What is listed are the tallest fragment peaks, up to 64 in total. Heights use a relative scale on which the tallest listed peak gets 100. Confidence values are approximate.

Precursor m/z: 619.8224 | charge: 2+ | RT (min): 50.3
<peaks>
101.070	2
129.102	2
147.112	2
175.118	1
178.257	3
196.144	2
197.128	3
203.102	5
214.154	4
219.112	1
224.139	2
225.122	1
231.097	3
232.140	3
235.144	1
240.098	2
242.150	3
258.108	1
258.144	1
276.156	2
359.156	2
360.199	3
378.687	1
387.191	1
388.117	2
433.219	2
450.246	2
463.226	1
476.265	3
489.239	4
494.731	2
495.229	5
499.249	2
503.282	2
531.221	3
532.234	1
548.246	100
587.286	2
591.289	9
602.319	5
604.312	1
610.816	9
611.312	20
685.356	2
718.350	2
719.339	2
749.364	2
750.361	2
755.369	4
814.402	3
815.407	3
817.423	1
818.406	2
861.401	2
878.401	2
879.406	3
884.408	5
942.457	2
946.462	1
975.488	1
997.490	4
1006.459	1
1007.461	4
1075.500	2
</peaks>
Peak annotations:
mz,ion
147.112,y1+
276.156,y2+
503.282,y4+
755.369,y6+
884.408,y7+
997.490,y8+
499.249,y8++
242.150,b2+
129.102,y1-H2O+
258.144,y2-H2O+
387.191,y3-NH3+
224.139,b2-H2O+
225.122,b2-NH3+
604.312,b5-NH3+
718.350,b6-H2O+
719.339,b6-NH3+
817.423,b7-H2O+
818.406,b7-NH3+
946.462,b8-NH3+
1075.500,b9-NH3+
101.070,a1+
214.154,a2+
610.816,precursor-H2O++
611.312,precursor-NH3++
Assignment: QLIEHDVQEK
Estimated confidence: secure
PTMs: none | Molecular formula: C53H87N15O19 | Share of listed intensity explained: 28% | Bond coverage: 6 of 9 | Measured neutral mass: 1237.630 Da | Order not fixed by the main ion series: Q1-L2, H5-D6, V7-Q8

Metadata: Experimental condition: organism: Saccharomyces cerevisiae. The digest was prepared with trypsin. Fragmentation method: HCD.